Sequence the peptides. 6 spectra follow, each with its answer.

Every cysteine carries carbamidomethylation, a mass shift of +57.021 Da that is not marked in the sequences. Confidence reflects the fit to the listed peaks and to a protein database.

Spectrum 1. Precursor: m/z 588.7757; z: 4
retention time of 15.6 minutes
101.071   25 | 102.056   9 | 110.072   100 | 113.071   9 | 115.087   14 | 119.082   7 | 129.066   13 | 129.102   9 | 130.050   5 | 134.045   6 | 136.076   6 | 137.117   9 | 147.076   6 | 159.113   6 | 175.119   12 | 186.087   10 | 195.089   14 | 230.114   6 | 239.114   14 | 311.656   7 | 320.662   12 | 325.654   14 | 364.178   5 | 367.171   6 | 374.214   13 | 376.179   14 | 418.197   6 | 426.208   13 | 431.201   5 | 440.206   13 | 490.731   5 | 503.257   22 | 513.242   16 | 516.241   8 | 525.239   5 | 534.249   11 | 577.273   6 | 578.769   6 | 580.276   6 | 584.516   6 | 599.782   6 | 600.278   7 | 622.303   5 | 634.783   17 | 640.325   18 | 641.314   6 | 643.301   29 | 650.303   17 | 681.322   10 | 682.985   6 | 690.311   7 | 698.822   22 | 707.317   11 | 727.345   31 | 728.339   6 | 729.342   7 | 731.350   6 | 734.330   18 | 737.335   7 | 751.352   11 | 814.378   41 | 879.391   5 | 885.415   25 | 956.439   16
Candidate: (pyro)-QSGTRHTQTSSGGQAASSHEQAR (prob. 99%)
Formula: C91H146N36O38
Calculated mass: 2351.0599 Da
Mass error: +5.9 ppm
Peak identities: 101.071 (imm(Q)), 102.056 (imm(E)), 110.072 (imm(H)), 175.119 (y1), 186.087 (GQ internal), 230.114 (TQ internal), 239.114 (HT internal), 311.656 (y5-H2O²⁺), 320.662 (y5²⁺), 325.654 (b6²⁺), 364.178 (y6²⁺), 367.171 (b7-H2O²⁺), 374.214 (y3), 376.179 (b7²⁺), 431.201 (b8-H2O²⁺), 440.206 (b8²⁺), 490.731 (b9²⁺), 503.257 (y4), 513.242 (b5), 525.239 (b10-H2O²⁺), 534.249 (b10²⁺), 584.516 (parent-NH3⁴⁺), 599.782 (y12²⁺), 622.303 (y5-H2O), 634.783 (b13²⁺), 640.325 (y5), 643.301 (y13²⁺), 650.303 (b6), 690.311 (b14-NH3²⁺), 698.822 (b14²⁺), 727.345 (y6), 728.339 (y15-H2O²⁺), 734.330 (b15²⁺), 737.335 (y15²⁺), 751.352 (b7), 814.378 (y7), 885.415 (y8), 956.439 (y9)

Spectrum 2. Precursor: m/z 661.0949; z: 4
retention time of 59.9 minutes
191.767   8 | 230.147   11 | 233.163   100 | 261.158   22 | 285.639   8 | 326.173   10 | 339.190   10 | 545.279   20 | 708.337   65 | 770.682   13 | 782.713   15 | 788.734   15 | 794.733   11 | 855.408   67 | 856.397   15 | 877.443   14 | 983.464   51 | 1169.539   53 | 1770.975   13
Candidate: FLEQQNKLLETKWQFYQNQR (prob. 90%)
Formula: C121H181N33O34
Calculated mass: 2640.3449 Da
Mass error: +2.1 ppm
Peak identities: 230.147 (TK internal), 233.163 (a2), 261.158 (b2), 545.279 (y4), 708.337 (y5), 855.408 (y6), 877.443 (y13²⁺), 983.464 (y7), 1169.539 (y8)

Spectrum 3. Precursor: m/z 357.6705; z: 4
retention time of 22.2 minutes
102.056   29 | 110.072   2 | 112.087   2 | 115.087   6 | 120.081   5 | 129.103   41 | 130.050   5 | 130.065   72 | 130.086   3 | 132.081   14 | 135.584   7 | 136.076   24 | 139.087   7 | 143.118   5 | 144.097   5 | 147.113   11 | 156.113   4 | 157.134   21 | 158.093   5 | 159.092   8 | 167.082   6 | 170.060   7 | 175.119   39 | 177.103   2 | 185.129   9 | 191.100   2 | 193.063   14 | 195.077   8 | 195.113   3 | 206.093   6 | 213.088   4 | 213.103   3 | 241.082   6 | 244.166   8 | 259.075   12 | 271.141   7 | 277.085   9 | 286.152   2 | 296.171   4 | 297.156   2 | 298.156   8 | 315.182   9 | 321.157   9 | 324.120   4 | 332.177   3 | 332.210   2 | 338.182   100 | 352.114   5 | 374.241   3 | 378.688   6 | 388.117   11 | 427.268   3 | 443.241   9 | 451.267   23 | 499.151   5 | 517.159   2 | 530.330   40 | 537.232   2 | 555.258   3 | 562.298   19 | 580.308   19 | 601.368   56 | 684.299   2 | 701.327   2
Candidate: KWQEEM(ox)ELYR (prob. 99%)
Formula: C63H94N16O20S
Calculated mass: 1426.6551 Da
Mass error: -1.5 ppm
Peak identities: 102.056 (imm(E)), 112.087 (imm(R-NH3)), 136.076 (imm(Y)), 158.093 (b2²⁺), 159.092 (imm(W)), 175.119 (y1), 298.156 (b2-NH3), 315.182 (b2), 321.157 (y2-NH3), 338.182 (y2), 443.241 (b3), 451.267 (y3), 537.232 (b8-NH3²⁺), 555.258 (b4-NH3), 562.298 (y4-H2O), 580.308 (y4), 684.299 (b5-NH3), 701.327 (b5)

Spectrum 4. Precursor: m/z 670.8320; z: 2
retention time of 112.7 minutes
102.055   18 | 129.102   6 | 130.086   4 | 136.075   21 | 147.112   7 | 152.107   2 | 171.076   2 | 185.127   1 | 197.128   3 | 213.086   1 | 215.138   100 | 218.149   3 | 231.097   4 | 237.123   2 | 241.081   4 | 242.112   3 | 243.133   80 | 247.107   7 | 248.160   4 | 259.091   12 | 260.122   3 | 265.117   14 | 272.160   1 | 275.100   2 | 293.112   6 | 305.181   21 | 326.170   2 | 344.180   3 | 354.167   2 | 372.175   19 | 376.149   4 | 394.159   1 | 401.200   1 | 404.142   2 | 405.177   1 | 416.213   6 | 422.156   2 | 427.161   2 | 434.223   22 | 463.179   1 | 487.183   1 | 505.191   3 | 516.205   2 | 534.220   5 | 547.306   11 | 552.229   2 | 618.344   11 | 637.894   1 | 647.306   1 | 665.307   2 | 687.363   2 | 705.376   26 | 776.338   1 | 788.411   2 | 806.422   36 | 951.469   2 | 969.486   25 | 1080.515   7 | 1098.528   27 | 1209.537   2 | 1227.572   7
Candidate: LEQ(deam)YTSAIEGTK (prob. 99%)
Formula: C58H93N13O23
Calculated mass: 1339.6507 Da
Mass error: -1.0 ppm
Peak identities: 102.055 (imm(E)), 129.102 (y1-H2O), 130.086 (y1-NH3), 136.075 (imm(Y)), 147.112 (y1), 185.127 (AI internal), 215.138 (a2), 231.097 (EQ(deam)-CO internal), 237.123 (YT-CO internal), 241.081 (EQ(deam)-H2O internal), 242.112 (TSA-H2O internal), 243.133 (b2), 247.107 (YT-H2O internal), 248.160 (y2), 259.091 (EQ(deam) internal), 260.122 (TSA internal), 265.117 (YT internal), 272.160 (SAI internal), 293.112 (Q(deam)Y internal), 305.181 (y3), 344.180 (a3), 354.167 (b3-H2O), 372.175 (b3), 376.149 (Q(deam)YT-H2O internal), 394.159 (Q(deam)YT internal), 401.200 (SAIE internal), 404.142 (EQ(deam)Y-H2O internal), 416.213 (y4-H2O), 422.156 (EQ(deam)Y internal), 434.223 (y4), 547.306 (y5), 618.344 (y6), 687.363 (y7-H2O), 705.376 (y7), 776.338 (b7-H2O), 788.411 (y8-H2O), 806.422 (y8), 951.469 (y9-H2O), 969.486 (y9), 1080.515 (y10-H2O), 1098.528 (y10), 1227.572 (y11)

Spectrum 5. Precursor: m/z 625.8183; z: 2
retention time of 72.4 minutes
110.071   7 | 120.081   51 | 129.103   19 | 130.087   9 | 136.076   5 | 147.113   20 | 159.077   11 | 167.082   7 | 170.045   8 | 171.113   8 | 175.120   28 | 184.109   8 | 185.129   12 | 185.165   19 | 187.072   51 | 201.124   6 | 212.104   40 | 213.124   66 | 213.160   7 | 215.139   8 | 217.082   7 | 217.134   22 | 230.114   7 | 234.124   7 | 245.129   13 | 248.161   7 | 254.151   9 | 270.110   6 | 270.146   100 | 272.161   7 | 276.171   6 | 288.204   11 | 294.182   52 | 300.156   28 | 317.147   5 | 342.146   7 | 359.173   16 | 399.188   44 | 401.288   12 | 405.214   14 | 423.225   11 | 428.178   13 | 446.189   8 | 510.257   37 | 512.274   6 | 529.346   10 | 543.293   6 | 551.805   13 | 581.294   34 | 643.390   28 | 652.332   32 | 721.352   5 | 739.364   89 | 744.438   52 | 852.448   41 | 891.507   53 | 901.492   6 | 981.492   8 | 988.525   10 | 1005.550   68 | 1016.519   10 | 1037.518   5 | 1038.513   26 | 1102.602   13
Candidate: (ac)-GLGEISAASEFK (prob. 99%)
Formula: C55H87N13O20
Calculated mass: 1249.6190 Da
Mass error: +2.4 ppm
Peak identities: 120.081 (imm(F)), 129.103 (y1-H2O), 130.087 (y1-NH3), 147.113 (y1), 159.077 (SA internal), 171.113 (LG internal), 185.129 (a2), 187.072 (GE internal), 201.124 (IS internal), 212.104 (SAA-H2O internal), 213.124 (b2), 217.082 (SE internal), 230.114 (SAA internal), 254.151 (ISA-H2O internal), 270.146 (b3), 272.161 (ISA internal), 276.171 (y2-H2O), 294.182 (y2), 300.156 (LGE internal), 317.147 (SAAS internal), 399.188 (b4), 405.214 (y3-H2O), 423.225 (y3), 510.257 (y4), 512.274 (b5), 581.294 (y5), 652.332 (y6), 721.352 (y7-H2O), 739.364 (y7), 852.448 (y8), 981.492 (y9), 1038.513 (y10)
Further peaks fit a co-eluting peptide: FPNFTNQLLR (2+), giving 175.120 (y1), 245.129 (b2), 288.204 (y2), 359.173 (b3), 401.288 (y3), 529.346 (y4), 643.390 (y5), 744.438 (y6), 891.507 (y7), 1005.550 (y8), 1102.602 (y9)

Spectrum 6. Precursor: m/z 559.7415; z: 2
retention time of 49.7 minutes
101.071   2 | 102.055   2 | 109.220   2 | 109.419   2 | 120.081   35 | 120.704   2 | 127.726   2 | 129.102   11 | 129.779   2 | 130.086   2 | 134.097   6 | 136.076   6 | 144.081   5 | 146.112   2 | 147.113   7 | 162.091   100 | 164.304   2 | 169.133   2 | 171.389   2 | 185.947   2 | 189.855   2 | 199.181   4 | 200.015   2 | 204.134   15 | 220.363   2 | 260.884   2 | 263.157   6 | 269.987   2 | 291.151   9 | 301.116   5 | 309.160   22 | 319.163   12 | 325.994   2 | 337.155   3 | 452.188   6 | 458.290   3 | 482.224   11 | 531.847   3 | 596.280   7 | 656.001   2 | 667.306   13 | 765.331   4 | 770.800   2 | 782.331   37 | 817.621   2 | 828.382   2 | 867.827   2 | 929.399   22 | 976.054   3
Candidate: (ac)-FFDANYDGK (prob. 99%)
Formula: C52H67N11O17
Calculated mass: 1117.4716 Da
Mass error: -2.9 ppm
Peak identities: 120.081 (imm(F)), 129.102 (y1-H2O), 130.086 (y1-NH3), 136.076 (imm(Y)), 147.113 (y1), 162.091 (a1), 204.134 (y2), 301.116 (DAN internal), 309.160 (a2), 319.163 (y3), 337.155 (b2), 482.224 (y4), 667.306 (y6), 782.331 (y7), 929.399 (y8)

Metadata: organism=Homo sapiens. The peptides result from digestion with trypsin. Note that fragmentation was by HCD.